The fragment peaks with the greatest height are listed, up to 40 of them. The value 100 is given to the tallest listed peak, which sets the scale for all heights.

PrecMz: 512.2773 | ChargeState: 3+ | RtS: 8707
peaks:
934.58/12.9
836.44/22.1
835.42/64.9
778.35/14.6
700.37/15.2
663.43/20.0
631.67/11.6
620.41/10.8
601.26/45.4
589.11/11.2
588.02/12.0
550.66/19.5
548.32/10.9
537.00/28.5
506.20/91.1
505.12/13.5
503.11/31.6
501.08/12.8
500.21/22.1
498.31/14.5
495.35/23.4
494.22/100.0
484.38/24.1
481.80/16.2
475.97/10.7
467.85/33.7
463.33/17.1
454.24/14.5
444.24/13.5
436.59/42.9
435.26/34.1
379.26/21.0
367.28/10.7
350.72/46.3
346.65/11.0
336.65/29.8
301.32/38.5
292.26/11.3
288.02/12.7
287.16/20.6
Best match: [TMT6plex]-HSFVGDDIFLR
Chance of being right: 99%
Formula: C68[13C]4H108N17[15N]O19 | Precursor mass error: -2.7 ppm | Share of listed intensity explained: 65% | Cleavages seen: 8 of 10 | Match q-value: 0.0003 | Observed mass: 1533.810 Da | Order not shown by the fragments: F9-R11
Assignments: 301.32: b3(2+); 350.72: b4(2+); 367.28: b1; 379.26: b5(2+); 435.26: y3; 436.59: b6(2+); 454.24: b2; 467.85: y8(2+); 494.22: b7(2+); 506.20: parent-18(3+); 548.32: y4; 550.66: b8(2+); 601.26: b3; 663.43: y5; 700.37: b4; 778.35: y6; 835.42: y7; 836.44: y7 iso1; 934.58: y8

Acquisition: Sampled organism(s): Rattus norvegicus. Sample details: strain: Han Wistar (RjHan:WI); time: 12 weeks on diet; diet: CDAA and CSAA animals mixed in one TMT plex. Proteolysis was carried out with trypsin. The spectra come from Orbitrap Fusion Lumos, and fragmentation was by CID. Expect fragment mass errors of up to 0.5 m/z.